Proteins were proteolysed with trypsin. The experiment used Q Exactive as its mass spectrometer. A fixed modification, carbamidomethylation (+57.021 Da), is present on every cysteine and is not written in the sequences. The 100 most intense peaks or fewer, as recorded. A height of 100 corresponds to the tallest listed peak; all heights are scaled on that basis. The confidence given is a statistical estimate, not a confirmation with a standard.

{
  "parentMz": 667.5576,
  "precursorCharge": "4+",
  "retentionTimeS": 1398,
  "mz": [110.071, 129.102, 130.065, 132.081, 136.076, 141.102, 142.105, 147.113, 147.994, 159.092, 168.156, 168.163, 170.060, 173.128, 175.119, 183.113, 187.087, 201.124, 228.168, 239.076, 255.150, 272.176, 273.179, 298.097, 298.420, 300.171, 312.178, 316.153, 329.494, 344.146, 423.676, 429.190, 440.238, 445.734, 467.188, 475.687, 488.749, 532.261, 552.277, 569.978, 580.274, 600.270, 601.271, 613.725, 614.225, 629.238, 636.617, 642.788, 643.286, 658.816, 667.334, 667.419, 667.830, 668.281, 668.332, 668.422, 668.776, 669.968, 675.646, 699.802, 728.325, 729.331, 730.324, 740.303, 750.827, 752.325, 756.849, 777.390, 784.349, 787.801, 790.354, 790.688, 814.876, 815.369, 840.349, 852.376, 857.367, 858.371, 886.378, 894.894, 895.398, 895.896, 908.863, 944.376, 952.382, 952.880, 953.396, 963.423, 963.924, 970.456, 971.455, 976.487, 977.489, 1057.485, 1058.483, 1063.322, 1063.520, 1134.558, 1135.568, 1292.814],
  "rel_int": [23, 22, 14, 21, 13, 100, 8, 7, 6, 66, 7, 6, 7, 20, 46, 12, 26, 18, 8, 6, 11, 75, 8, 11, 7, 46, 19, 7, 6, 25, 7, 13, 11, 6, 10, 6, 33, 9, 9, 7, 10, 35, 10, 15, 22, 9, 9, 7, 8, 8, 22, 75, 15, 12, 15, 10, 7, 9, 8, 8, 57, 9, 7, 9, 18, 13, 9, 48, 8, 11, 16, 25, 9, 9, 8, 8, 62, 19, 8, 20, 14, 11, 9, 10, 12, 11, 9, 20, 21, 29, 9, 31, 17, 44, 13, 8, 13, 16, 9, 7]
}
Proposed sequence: IWLDDVHCKGEEQSLEQCQHR
Chance of being right: 99%
Close rivals: none close
Elemental formula: C111H171N35O38S2
Precursor error: +1.8 ppm
Cleavages seen: 15 of 20
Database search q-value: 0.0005
Order not shown by the fragments: I1-W2, G10-Q13
Fragment matches: 110.071 -> imm(H), 159.092 -> imm(W), 173.128 -> SL-CO internal, 175.119 -> y1, 183.113 -> SL-H2O internal, 201.124 -> SL internal, 272.176 -> a2, 273.179 -> a2 iso1, 298.097 -> HC internal, 300.171 -> b2, 312.178 -> y2, 344.146 -> LDD internal, 429.190 -> y6 2+, 440.238 -> y3, 467.188 -> DDVH internal, 600.270 -> y4, 601.271 -> y4 iso1, 675.646 -> y16 3+, 728.325 -> y5, 729.331 -> y5 iso1, 750.827 -> y12 2+, 752.325 -> y18 3+, 814.876 -> y13 2+, 840.349 -> y6-NH3, 857.367 -> y6, 858.371 -> y6 iso1, 886.378 -> y14-NH3 2+, 894.894 -> y14 2+, 895.398 -> y14 2+ iso1, 895.896 -> y14 2+ iso2, 963.423 -> y15 2+, 963.924 -> y15 2+ iso1, 970.456 -> y7, 971.455 -> y7 iso1, 1057.485 -> y8, 1058.483 -> y8 iso1